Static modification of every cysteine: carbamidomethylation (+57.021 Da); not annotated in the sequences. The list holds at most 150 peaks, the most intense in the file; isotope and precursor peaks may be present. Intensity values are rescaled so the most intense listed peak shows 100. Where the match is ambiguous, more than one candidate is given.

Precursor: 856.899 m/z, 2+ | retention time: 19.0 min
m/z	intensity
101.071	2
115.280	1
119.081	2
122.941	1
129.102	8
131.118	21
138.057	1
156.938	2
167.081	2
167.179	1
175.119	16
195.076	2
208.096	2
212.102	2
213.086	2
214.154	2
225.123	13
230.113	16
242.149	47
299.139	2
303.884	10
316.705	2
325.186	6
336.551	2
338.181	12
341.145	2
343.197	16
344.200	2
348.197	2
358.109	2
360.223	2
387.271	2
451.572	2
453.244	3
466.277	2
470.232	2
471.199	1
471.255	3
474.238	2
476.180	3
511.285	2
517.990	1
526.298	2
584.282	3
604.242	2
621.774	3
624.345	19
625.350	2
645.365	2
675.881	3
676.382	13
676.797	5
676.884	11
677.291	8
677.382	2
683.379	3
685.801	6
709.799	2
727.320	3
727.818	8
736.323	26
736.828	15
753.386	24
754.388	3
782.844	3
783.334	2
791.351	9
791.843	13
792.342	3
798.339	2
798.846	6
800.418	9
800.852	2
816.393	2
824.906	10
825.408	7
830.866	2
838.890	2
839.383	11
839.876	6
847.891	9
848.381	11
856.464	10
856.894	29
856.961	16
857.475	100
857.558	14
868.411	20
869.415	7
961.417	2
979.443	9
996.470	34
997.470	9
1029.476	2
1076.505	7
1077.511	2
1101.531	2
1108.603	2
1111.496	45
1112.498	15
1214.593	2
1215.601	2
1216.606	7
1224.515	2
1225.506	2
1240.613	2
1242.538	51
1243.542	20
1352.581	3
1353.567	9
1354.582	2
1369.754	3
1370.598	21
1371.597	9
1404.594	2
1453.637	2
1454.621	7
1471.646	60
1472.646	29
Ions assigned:
- y1 +R, 175.12
- y2 +Y, 338.18
- y3 +K, 466.28
- y5 +GT, 624.35
- y6 +E, 753.39
- y7 +D, 868.41
- y8 +Q, 996.47
- y9 +D, 1111.50
- y10 +M, 1242.54
- y10(2+), 621.77
- y11 +Q, 1370.60
- y11(2+), 685.80
- y12 +T, 1471.65
- y12(2+), 736.32
- b2 +LQ, 242.15
- b3 +T, 343.20
- b4 +Q, 471.26
- y8-NH3, 979.44
- y10-NH3, 1225.51
- y11-H2O, 1352.58
- y11-NH3, 1353.57
- y11-H2O(2+), 676.80
- y11-NH3(2+), 677.29
- y12-H2O, 1453.64
- y12-NH3, 1454.62
- y12-H2O(2+), 727.32
- y12-NH3(2+), 727.82
- y13-H2O(2+), 791.35
- y13-NH3(2+), 791.84
- b2-NH3, 225.12
- b3-H2O, 325.19
- b4-H2O, 453.24
- b5-H2O, 584.28
- a2, 214.15
- precursor-H2O(2+), 847.89
- precursor-NH3(2+), 848.38
- precursor(2+), 856.89
- internal-QT-H2O, 212.10
- internal-QT, 230.11
- internal-TQMD, 476.18
- imm(Q), 101.07
- b3+i, 344.20
- y5+i, 625.35
- y12(2+)+i, 736.83
- y6+i, 754.39
- y13-NH3(2+)+i, 792.34
- y7+i, 869.42
- y8+i, 997.47
- y9+i, 1112.50
- y10+i, 1243.54
- y11-NH3+i, 1354.58
- y11+i, 1371.60
- y12+i, 1472.65
Ranking:
- LQTQMDQDEGTKYR [firm, 99%]
PTMs: none
Elemental formula: C70H113N21O27S
Bonds covered: 11 of 13
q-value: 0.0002
Observed mass: 1711.783 Da
Order not shown by the fragments: L1-Q2, G10-T11

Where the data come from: The origin of the sample is Homo sapiens. Conditions of this sample: material: right atrium biopsy; clinical group: mitral valve regurgitation; fraction: 3. Enzyme used for proteolysis: trypsin. Instrument: Q Exactive (fragmentation by HCD).